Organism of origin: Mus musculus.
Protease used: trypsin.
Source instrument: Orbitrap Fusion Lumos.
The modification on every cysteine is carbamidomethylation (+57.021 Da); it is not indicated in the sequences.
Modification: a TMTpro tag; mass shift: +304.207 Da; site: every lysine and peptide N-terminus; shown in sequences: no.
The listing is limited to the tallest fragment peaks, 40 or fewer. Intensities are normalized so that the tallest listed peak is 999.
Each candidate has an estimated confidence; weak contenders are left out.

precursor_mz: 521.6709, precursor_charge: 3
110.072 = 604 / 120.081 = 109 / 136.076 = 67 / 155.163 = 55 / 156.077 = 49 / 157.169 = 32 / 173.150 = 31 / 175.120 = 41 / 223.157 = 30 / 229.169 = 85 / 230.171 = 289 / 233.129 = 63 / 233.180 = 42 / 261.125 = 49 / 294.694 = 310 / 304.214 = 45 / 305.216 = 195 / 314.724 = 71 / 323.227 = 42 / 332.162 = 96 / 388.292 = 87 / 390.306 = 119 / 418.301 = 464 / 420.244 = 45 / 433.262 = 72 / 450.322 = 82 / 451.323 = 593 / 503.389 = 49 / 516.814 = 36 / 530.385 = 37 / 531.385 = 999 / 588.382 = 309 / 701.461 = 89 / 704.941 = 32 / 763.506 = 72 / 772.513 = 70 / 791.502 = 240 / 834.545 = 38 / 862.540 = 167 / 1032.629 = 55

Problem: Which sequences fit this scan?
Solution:
  LLPYALHK: 99%

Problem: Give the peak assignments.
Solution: y(1)+ 451.323, y(2)+ 588.382, y(2)++ 294.694, y(3)+ 701.461, y(6)+ 1032.629, y(6)++ 516.814, b(1)+ 418.301, b(2)+ 531.385, b(4)+ 791.502, b(5)+ 862.540, a(1)+ 390.306, a(2)+ 503.389, a(4)+ 763.506, a(5)+ 834.545, PY-CO internal 233.129, PY internal 261.125, PYA internal 332.162, imm(H) 110.072, imm(Y) 136.076, tag ion 305.216

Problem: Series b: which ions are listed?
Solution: b1, b2, b4 and b5.

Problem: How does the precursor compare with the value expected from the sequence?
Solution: The error is +4.3 ppm relative to the theoretical m/z of 521.6687.

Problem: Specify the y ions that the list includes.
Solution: y1, y2, y3 and y6.

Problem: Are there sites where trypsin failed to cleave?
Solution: Missed sites: 0.